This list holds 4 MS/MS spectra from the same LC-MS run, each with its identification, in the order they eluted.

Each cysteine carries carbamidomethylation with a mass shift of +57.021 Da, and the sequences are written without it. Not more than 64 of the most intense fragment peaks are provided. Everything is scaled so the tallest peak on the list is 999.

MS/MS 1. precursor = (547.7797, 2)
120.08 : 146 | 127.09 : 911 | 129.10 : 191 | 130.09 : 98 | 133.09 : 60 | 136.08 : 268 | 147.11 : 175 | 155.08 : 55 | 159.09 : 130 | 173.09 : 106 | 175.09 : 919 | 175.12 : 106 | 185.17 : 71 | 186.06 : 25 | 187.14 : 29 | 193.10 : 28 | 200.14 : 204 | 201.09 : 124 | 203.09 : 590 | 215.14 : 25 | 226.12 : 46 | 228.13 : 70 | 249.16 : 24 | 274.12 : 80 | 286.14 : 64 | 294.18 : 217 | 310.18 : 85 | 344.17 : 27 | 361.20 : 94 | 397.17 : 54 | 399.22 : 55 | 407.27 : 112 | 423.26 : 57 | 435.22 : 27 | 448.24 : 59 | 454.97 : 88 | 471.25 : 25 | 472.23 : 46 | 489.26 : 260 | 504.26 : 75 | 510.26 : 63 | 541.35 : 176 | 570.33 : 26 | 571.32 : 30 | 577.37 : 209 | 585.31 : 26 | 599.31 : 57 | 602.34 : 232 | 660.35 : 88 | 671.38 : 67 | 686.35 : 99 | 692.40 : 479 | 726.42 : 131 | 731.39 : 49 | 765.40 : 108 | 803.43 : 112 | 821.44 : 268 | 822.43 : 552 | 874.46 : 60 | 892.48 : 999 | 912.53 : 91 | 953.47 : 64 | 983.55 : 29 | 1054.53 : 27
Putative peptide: AMAEDGLLFK, probability 90%
Share of listed intensity explained: 50%
Identified fragments: y1 147.11, y2 294.18, y3 407.27, y5 577.37, y6 692.40, y7 821.44, y8 892.48, b2 203.09, b3 274.12, y1-18 129.10, y1-17 130.09, y7-18 803.43, a2 175.09, int. AE-28 173.09, int. AE 201.09, int. DGL 286.14, int. DGLL 399.22, Imm-F 120.08

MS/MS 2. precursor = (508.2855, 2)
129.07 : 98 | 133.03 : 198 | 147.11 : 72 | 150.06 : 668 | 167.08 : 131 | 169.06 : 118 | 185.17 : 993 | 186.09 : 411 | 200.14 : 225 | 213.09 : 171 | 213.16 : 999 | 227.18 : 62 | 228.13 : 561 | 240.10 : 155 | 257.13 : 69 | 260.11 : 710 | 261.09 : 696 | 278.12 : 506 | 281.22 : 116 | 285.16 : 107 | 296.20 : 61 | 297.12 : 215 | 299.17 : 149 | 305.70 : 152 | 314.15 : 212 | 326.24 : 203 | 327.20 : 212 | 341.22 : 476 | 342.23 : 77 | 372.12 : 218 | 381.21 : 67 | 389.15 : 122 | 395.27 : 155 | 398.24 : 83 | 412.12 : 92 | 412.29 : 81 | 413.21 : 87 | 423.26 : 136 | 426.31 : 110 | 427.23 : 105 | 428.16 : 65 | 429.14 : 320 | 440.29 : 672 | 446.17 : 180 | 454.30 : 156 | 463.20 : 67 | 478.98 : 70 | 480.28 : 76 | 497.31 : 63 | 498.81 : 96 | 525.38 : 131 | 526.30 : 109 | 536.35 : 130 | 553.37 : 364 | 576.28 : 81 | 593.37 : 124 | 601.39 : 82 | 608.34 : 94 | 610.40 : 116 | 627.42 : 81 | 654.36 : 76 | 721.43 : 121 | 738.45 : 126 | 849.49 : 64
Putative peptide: VLLNIGQQM, probability 99%
Share of listed intensity explained: 74%
Protein: High affinity cationic amino acid transporter 1 (SLC7A1, P30825)
Species: Homo sapiens
Identified fragments: y1 150.06, y2 278.12, y4 463.20, y5 576.28, b2 213.16, b3 326.24, b4 440.29, b5 553.37, b6 610.40, b7 738.45, y2-18 260.11, y2-17 261.09, y3-17 389.15, y4-17 446.17, b4-17 423.26, b5-17 536.35, b6-17 593.37, b7-17 721.43, b8-17 849.49, a2 185.17, a4 412.29, a5 525.38, int. GQ 186.09, int. LN-28 200.14, int. LL 227.18, int. LN 228.13, int. QQ 257.13, int. NIG 285.16, int. IGQ 299.17, int. GQQ 314.15, int. LLN 341.22, int. LNIG 398.24, int. NIGQ 413.21, int. IGQQ 427.23, int. LLNI 454.30

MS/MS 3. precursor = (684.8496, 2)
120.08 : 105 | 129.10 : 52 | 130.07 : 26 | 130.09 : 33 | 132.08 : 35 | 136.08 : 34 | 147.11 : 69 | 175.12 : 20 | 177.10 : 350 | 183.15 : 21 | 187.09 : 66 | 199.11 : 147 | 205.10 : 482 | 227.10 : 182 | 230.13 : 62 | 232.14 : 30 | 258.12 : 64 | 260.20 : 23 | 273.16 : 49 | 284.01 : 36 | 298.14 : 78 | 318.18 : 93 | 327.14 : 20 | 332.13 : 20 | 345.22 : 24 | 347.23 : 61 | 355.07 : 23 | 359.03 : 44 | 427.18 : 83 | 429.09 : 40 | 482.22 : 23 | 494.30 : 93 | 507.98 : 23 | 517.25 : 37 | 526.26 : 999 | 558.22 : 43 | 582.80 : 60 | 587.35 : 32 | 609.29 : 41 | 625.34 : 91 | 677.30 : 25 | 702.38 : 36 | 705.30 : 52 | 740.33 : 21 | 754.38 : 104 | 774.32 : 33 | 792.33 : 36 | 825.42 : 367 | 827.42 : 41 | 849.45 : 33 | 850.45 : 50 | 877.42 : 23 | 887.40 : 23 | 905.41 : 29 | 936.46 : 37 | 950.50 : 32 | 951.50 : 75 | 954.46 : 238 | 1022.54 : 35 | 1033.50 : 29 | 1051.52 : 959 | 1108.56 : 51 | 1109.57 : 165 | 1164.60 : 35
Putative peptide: GFLPEAEMFSLK, probability 99%
Share of listed intensity explained: 79%
Protein: High affinity cationic amino acid transporter 1 (SLC7A1, P30825)
Species: Homo sapiens
Identified fragments: y1 147.11, y2 260.20, y3 347.23, y4 494.30, y5 625.34, y6 754.38, y7 825.42, y8 954.46, y9 1051.52, y9^2 526.26, y10 1164.60, y10^2 582.80, b2 205.10, b3 318.18, y1-18 129.10, y1-17 130.09, y8-18 936.46, y9-18 1033.50, y9-18^2 517.25, b2-18 187.09, a2 177.10, int. PE-28 199.11, int. PE 227.10, int. PEA 298.14, int. AEM 332.13, int. PEAE 427.18, int. PEAEM 558.22, int. PEAEMF 705.30, Imm-F 120.08

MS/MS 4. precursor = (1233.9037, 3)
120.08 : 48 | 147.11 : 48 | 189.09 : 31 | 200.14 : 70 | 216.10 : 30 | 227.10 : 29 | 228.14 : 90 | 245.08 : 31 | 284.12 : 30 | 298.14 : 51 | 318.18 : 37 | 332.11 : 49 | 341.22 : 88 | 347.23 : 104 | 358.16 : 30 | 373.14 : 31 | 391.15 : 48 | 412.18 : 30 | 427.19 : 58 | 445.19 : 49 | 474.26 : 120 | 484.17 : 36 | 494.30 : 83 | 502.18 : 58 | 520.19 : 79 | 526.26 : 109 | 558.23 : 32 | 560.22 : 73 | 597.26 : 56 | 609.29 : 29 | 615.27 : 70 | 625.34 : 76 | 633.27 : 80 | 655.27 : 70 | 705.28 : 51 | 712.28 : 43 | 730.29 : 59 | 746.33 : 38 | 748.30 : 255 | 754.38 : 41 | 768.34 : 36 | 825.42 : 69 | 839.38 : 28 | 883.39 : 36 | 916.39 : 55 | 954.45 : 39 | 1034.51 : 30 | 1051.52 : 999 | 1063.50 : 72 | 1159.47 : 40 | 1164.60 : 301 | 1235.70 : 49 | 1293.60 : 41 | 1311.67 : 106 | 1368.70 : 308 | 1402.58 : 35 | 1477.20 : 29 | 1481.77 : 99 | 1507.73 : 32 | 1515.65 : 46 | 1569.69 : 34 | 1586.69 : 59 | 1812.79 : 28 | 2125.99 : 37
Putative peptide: STSDELDPADQNELASTNDSQLGFLPEAEMFSLK, probability 99%
Share of listed intensity explained: 77%
Protein: High affinity cationic amino acid transporter 1 (SLC7A1, P30825)
Species: Homo sapiens
Identified fragments: y1 147.11, y3 347.23, y4 494.30, y5 625.34, y6 754.38, y7 825.42, y8 954.45, y9 1051.52, y9^2 526.26, y10 1164.60, y11 1311.67, y12 1368.70, y13 1481.77, b2 189.09, b4 391.15, b5 520.19, b6 633.27, b7 748.30, b9 916.39, b11 1159.47, b13 1402.58, b14 1515.65, b15 1586.69, b4-18 373.14, b5-18 502.18, b6-18 615.27, b7-18 730.29, int. TN 216.10, int. PE 227.10, int. DE 245.08, int. DPA 284.12, int. PEA 298.14, int. LGF 318.18, int. SDE 332.11, int. DEL 358.16, int. PADQ 412.18, int. PEAE 427.19, int. SDEL 445.19, int. PEAEM 558.23, int. PADQNE 655.27, Imm-F 120.08

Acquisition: The sample originates from Homo sapiens. Fragmentation was done with HCD.